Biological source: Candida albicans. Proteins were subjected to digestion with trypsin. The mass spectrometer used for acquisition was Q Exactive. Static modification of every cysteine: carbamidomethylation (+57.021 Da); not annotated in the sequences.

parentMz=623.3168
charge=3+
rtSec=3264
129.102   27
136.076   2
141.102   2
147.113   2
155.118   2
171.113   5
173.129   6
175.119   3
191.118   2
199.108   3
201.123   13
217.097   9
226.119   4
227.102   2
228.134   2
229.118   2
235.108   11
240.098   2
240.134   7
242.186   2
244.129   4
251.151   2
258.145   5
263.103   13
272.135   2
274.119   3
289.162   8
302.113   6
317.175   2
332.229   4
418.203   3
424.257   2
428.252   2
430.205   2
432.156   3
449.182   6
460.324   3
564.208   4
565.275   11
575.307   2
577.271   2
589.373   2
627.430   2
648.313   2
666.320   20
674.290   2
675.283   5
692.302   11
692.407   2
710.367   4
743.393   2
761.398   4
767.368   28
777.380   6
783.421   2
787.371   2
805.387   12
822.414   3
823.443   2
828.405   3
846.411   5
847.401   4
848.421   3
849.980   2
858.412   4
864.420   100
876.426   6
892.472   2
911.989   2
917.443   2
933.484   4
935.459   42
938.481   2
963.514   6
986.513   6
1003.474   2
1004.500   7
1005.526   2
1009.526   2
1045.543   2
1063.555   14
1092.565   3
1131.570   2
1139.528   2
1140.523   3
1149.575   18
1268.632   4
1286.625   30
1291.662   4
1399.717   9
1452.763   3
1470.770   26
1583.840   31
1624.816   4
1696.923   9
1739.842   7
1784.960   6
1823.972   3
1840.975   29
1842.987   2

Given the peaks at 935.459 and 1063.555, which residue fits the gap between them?
With a residue mass of 128.095, lysine (K) matches the gap of 128.096.

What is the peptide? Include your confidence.
  KDWFDIKAPTTFENR (prob. 0.99)

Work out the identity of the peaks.
864.420 = y7 | 935.459 = y8 | 1286.625 = b11-NH3 | 767.368 = y6 | 666.320 = y5 | 1063.555 = y9 | 263.103 = FD internal | 201.123 = DI-CO internal | 805.387 = b6 | 692.302 = b5 | 235.108 = FD-CO internal | 565.275 = y4 | 289.162 = y2 | 1739.842 = y14 | 302.113 = DW internal | 449.182 = DWF internal | 986.513 = b8-H2O | 846.411 = y7-H2O | 675.283 = b5-NH3 | 171.113 = PT-CO internal | 564.208 = DWFD internal | 226.119 = b2-H2O | 933.484 = b7 | 1291.662 = y11 | 244.129 = b2 | 1624.816 = y13 | 418.203 = y3 | 175.119 = y1 | 274.119 = DW-CO internal | 199.108 = PT internal | 430.205 = b3 | 227.102 = b2-NH3 | 674.290 = b5-H2O | 577.271 = b4 | 917.443 = y8-H2O | 1045.543 = y9-H2O | 242.186 = IK internal | 229.118 = DI internal | 787.371 = b6-H2O | 428.252 = DIKA internal | 648.313 = y5-H2O | 272.135 = y2-NH3

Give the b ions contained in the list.
b2, b3, b4, b5, b6 and b7.